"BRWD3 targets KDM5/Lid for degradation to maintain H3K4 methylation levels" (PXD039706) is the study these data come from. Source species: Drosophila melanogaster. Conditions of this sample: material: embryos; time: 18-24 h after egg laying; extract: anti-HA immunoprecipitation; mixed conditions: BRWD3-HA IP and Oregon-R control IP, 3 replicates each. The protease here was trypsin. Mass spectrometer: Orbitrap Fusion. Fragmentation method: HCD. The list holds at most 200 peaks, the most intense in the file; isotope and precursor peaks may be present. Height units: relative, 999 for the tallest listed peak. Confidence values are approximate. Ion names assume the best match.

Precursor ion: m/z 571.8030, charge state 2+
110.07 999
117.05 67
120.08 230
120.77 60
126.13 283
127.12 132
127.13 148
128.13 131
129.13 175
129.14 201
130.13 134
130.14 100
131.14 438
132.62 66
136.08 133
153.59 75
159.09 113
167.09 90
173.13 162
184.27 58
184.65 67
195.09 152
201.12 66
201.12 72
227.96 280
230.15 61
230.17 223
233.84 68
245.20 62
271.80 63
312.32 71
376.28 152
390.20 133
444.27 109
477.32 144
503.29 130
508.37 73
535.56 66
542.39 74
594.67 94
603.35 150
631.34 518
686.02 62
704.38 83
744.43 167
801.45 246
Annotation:
b1 +(tmt)-C(cam) 390.20
b2 +L 503.29
b3 +Q 631.34
b4 +I 744.43
b5 +G 801.45
a3 603.35
int(GH-CO) 167.09
int(GH) 195.09
imm H 110.07
imm W 159.09
intact tag 230.17
tag reporter 126.13
tag reporter 127.12
tag reporter 127.13
tag reporter 128.13
tag reporter 129.13
tag reporter 129.14
tag reporter 130.13
tag reporter 130.14
tag reporter 131.14
Peptide call: (tmt)-C(cam)LQIGHW
Match probability: 90%
Mods: a TMT 6/10/11-plex tag on the N-terminus and carbamidomethylation on C1
Molecular formula: C49[13C]4H80N13[15N]O12S
Calculated mass: 1141.5905 Da
Precursor error: +0.8 ppm
Cleavages seen: 5 of 6
Species: Drosophila melanogaster
Measured neutral mass: 1141.591 Da
Termini: one end was not made by the enzyme
Order not shown by the fragments: H6-W7